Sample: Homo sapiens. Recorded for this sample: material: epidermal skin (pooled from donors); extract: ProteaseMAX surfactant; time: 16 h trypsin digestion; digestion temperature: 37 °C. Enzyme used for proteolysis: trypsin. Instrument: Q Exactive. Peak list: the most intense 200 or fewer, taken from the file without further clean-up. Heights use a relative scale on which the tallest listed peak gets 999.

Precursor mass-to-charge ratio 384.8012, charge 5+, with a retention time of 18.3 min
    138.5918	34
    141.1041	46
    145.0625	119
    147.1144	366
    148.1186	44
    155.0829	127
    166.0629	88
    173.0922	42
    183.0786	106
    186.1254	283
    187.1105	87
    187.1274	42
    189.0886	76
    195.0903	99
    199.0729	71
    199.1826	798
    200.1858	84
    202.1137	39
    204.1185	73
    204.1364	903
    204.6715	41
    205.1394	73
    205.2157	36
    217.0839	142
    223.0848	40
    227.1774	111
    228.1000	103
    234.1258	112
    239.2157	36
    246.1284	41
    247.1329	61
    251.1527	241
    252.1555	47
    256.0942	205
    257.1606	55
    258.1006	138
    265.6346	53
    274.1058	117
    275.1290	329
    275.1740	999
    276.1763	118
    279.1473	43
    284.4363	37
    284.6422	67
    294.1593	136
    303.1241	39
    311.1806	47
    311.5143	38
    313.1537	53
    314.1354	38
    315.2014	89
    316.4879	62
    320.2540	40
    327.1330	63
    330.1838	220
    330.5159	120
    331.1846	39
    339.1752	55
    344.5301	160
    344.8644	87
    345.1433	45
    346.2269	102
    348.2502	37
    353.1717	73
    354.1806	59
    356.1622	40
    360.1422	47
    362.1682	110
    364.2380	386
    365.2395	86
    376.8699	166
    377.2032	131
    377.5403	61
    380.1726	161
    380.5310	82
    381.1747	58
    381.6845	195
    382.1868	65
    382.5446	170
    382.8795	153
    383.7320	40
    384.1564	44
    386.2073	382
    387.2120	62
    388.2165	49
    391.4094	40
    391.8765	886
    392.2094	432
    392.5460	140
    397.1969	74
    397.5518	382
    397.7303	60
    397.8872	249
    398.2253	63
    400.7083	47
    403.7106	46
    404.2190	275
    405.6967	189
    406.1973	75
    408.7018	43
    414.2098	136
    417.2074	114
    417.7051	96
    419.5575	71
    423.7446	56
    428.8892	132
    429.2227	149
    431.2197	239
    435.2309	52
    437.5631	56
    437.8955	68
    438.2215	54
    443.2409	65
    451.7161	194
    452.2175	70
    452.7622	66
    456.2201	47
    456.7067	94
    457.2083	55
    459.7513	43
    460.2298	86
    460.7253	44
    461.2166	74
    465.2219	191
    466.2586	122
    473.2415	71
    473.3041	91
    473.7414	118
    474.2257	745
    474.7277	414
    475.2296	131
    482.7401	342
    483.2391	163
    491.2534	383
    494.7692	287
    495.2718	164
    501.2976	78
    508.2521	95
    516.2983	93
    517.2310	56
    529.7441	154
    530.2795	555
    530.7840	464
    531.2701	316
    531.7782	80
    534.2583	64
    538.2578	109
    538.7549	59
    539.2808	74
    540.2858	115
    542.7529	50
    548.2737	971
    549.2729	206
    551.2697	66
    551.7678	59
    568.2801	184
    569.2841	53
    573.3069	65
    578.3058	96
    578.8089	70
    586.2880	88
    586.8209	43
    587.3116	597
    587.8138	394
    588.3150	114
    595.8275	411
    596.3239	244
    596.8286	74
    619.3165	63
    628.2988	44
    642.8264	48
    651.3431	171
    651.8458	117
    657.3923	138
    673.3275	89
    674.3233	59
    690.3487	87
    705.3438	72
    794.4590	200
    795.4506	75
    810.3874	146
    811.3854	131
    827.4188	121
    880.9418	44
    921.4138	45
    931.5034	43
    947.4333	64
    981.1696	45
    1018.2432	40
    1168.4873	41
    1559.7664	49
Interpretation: LIHHGVHHGANQAGSEAGK (firm, 99%)
Precursor error: +9.7 ppm
Explained intensity: 54%
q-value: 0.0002
Protein: Suprabasin (SBSN, Q6UWP8)
Location: 133-151
Species: Homo sapiens
Stretches of unproven order: G5-V6, A10-N11
Matched peaks: y1 at 147.1144 | y2 at 204.1364 | y3 at 275.1740 | y4 at 404.2190 | y5 at 491.2534 | y5^2+ at 246.1284 | y6 at 548.2737 | y7 at 619.3165 | b2 at 227.1774 | b3 at 364.2380 | b4 at 501.2976 | b4^2+ at 251.1527 | b6 at 657.3923 | b7 at 794.4590 | b7^2+ at 397.7303 | b8 at 931.5034 | b8^2+ at 466.2586 | b9^2+ at 494.7692 | b9^3+ at 330.1838 | b11^2+ at 587.3116 | b11^3+ at 391.8765 | b12^2+ at 651.3431 | y2-H2O at 186.1254 | y2-NH3 at 187.1105 | y4-H2O at 386.2073 | y5-H2O at 473.2415 | y5-NH3 at 474.2257 | y6-H2O^2+ at 265.6346 | y14-NH3^2+ at 673.3275 | b3-H2O at 346.2269 | b11-H2O^2+ at 578.3058 | b12-NH3^2+ at 642.8264 | a2 at 199.1826 | a4 at 473.3041 | int. GS at 145.0625 | int. SE-CO at 189.0886 | int. HG at 195.0903 | int. SE-H2O at 199.0729 | int. SE at 217.0839 | int. HH-CO at 247.1329 | int. GSE-H2O at 256.0942 | int. GSE at 274.1058 | int. HH at 275.1290 | int. HGV at 294.1593 | int. AGSE at 345.1433 | int. HGAN at 380.1726 | int. IHH at 388.2165 | int. HHGV at 431.2197 | y1 iso1 at 148.1186 | y2-H2O iso1 at 187.1274 | a2 iso1 at 200.1858 | y2 iso1 at 205.1394 | y3 iso1 at 276.1763 | b9^3+ iso1 at 330.5159 | b3 iso1 at 365.2395 | int. HGAN iso1 at 381.1747 | y4-H2O iso1 at 387.2120 | b11^3+ iso1 at 392.2094 | b11^3+ iso2 at 392.5460 | y5-NH3 iso1 at 475.2296 | b9^2+ iso1 at 495.2718 | y6 iso1 at 549.2729 | b11-H2O^2+ iso1 at 578.8089 | b11^2+ iso1 at 587.8138 | b11^2+ iso2 at 588.3150 | b12^2+ iso1 at 651.8458